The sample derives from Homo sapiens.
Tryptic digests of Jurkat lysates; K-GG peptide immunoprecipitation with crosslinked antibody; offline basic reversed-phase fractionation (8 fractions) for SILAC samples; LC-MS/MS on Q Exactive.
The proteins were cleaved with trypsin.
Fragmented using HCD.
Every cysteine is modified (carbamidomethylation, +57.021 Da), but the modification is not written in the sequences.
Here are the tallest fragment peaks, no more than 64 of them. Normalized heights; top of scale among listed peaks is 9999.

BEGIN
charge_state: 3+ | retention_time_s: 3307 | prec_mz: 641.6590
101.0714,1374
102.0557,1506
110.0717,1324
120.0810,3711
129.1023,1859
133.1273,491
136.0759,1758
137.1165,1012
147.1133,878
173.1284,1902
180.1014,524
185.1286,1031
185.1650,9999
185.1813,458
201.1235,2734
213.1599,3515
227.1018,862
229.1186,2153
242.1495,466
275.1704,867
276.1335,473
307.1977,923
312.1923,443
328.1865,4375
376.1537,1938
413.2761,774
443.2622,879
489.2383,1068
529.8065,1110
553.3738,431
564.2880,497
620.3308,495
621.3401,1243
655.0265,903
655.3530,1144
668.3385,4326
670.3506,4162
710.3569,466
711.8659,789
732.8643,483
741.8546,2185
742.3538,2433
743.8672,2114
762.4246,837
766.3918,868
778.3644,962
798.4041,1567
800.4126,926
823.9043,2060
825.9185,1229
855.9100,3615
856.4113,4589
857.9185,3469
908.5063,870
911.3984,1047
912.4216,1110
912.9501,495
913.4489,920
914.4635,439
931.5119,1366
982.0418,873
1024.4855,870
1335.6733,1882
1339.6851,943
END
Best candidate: VLDIM[+15.9949]PLTLHACMHQK (confident)
PTMs: oxidation on M5
Elemental formula: C83H139N23O23S3
Calculated mass: 1921.9576 Da
Bond coverage: 8 of 15
Taxon: Homo sapiens
Precursor neutral mass: 1921.955 Da
Residues the ladder does not order: V1-L2, P6-T8, H10-H14
Interpreted peaks: a_2 185.1650, y_14^2 iso1 856.4113, b_3 328.1865, y_11^2 668.3385, y_14^2 855.9100, b_2 213.1599, y_12^2 iso1 742.3538, y_12^2 741.8546, DIM[+15.9949] internal 376.1537, y_11 1335.6733, y_1-18 129.1023, y_13^2 798.4041, Imm-Q 101.0714, Imm-H 110.0717, LDIM[+15.9949] internal 489.2383, y_7 911.3984, y_1 147.1133, y_8 1024.4855, y_2 275.1704, precursor-64^3 620.3308, PLT internal 312.1923